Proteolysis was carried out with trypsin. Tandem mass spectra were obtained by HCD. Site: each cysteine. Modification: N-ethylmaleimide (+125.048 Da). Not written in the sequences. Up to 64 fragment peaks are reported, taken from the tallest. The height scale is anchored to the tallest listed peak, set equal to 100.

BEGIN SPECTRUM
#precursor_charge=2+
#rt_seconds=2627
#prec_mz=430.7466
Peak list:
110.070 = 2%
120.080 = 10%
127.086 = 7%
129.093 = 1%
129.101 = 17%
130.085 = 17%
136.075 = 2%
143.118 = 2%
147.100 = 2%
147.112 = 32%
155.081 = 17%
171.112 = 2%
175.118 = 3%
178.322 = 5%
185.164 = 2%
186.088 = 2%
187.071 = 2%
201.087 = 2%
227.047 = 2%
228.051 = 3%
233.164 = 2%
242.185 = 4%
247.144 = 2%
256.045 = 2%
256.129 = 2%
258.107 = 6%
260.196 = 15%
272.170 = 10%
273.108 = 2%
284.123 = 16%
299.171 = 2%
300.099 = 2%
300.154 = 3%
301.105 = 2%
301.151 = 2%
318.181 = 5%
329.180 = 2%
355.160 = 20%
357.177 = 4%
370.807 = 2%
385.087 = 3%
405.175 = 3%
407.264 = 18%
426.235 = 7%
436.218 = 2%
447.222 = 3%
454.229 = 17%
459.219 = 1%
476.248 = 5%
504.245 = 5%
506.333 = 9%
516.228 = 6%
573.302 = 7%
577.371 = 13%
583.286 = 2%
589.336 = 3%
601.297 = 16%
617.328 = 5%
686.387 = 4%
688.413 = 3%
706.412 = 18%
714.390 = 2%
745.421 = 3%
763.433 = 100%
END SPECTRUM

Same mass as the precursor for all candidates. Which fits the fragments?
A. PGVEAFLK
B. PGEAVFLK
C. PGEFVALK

B - PGEAVFLK.

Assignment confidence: 99%
Identified fragments: imm F = 120.08, a2+ = 127.09, y1-H2O+ = 129.10, y1-NH3+ = 130.09, internal-AV-CO = 143.12, y1+ = 147.11, b2+ = 155.08, internal-AV = 171.11, internal-GE = 187.07, internal-EA = 201.09, y2-H2O+ = 242.19, internal-VF = 247.14, a3+ = 256.13, internal-GEA = 258.11, y2+ = 260.20, b3+ = 284.12, internal-EAV = 300.15, internal-AVF = 318.18, b4+ = 355.16, internal-GEAV = 357.18, y3+ = 407.26, a5+ = 426.24, b5-H2O+ = 436.22, internal-EAVF = 447.22, b5+ = 454.23, y4+ = 506.33, a6+ = 573.30, y5+ = 577.37, b6-H2O+ = 583.29, b6+ = 601.30, y6+ = 706.41, y7-H2O+ = 745.42, y7+ = 763.43